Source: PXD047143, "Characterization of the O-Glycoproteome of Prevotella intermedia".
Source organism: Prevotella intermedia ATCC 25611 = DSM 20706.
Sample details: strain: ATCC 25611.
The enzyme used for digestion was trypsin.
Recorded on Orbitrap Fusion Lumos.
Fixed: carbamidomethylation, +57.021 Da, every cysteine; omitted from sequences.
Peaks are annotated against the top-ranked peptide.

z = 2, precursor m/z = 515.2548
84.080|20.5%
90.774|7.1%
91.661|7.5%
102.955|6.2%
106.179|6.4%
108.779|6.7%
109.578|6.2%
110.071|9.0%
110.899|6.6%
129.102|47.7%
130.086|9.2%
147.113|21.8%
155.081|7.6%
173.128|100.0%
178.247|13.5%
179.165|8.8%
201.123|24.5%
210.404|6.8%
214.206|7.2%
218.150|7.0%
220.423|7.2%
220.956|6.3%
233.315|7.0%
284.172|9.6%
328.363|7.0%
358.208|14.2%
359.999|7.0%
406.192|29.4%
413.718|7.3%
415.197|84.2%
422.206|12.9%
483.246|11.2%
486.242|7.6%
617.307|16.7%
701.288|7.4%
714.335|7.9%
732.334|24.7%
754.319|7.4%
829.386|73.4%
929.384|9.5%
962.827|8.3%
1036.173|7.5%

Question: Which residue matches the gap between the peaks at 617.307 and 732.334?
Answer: The spacing comes out at 115.027. That corresponds to aspartate (D), residue mass 115.027.

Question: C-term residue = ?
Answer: Lysine [K].

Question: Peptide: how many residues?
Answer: 9 residues long.

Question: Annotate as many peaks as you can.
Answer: 84.080 [imm(K-NH3)]; 110.071 [imm(H)]; 129.102 [y1-H2O]; 130.086 [y1-NH3]; 147.113 [y1]; 173.128 [a2]; 201.123 [b2]; 284.172 [y2]; 406.192 [y7-H2O²⁺]; 415.197 [y7²⁺]; 617.307 [y5]; 732.334 [y6]; 829.386 [y7]

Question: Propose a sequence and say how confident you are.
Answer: TVPDTMTHK
Chance of being right: 99%
Runners-up: n/a